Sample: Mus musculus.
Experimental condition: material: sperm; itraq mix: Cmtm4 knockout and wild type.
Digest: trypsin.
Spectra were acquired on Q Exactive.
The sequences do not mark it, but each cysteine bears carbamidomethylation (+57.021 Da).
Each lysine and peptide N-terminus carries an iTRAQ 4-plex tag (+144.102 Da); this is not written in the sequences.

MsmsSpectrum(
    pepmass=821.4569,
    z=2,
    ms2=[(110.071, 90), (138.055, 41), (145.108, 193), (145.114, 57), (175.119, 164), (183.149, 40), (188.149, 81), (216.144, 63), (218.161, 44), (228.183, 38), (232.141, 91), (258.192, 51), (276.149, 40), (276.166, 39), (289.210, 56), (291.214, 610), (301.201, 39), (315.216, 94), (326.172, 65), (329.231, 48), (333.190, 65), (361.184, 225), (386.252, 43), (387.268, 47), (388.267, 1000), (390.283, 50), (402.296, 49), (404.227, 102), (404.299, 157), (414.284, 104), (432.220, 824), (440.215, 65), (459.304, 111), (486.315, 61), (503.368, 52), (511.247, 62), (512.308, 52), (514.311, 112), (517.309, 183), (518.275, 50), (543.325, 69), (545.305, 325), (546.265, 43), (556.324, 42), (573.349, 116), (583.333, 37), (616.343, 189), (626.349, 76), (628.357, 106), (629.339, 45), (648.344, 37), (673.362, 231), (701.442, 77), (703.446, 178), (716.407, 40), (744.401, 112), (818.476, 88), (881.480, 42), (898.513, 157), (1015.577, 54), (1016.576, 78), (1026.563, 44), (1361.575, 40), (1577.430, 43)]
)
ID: SEALAGAPLDNAPK, 99%
Mass error: +0.9 ppm | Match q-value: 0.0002 | Protein match: Large ribosomal subunit protein bL12m (Mrpl12, Q9DB15) | Location: 46-59 | Organism: Mus musculus | Observed mass: 1640.899 Da
Ion assignments: [(291.21, "y1"), (388.27, "y2"), (459.30, "y3"), (573.35, "y4"), (898.51, "y7"), (1026.56, "y9"), (232.14, "b1"), (361.18, "b2"), (432.22, "b3"), (545.31, "b4"), (616.34, "b5"), (673.36, "b6"), (744.40, "b7"), (556.32, "y4-NH3"), (881.48, "y7-NH3"), (333.19, "a2"), (404.23, "a3"), (517.31, "a4"), (716.41, "a7"), (326.17, "int. PLD"), (440.22, "int. PLDN"), (511.25, "int. PLDNA"), (145.11, "cleaved tag")]